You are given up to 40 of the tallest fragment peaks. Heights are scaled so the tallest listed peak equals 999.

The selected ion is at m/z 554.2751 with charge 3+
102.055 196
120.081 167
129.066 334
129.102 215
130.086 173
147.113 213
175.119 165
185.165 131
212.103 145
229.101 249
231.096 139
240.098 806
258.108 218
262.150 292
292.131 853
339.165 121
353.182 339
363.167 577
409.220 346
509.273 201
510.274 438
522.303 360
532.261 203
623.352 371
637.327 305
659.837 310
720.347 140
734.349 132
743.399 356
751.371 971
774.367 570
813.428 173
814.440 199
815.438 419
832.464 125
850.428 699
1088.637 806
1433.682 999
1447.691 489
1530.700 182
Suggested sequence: LNDAERELSEISER
Match confidence: 90%
Monoisotopic mass: 1659.8064 Da
Matched intensity: 18%
Backbone bonds with an ion: 5 of 13
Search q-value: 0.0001
Protein: Kanadaptin (SLC4A1AP, Q9BWU0)
Organism: Homo sapiens
Observed mass: 1659.803 Da
Fragment ions: 102.06 -> Imm-E; 175.12 -> y(1); 659.84 -> y(11)(2+); 720.35 -> y(6); 774.37 -> y(13)(2+); 1433.68 -> y(12); 1530.70 -> y(13)-17

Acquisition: This sample is of Homo sapiens origin. Experimental condition: strain: HCT116; material: cells; treatment: DSP crosslinking; extract: immunoprecipitation, on-bead tryptic digest. Proteolytic enzyme: trypsin. Source instrument: Q Exactive Plus. These are deconvoluted peaks, so an ion of higher charge, the precursor included, can appear at its 1+ m/z.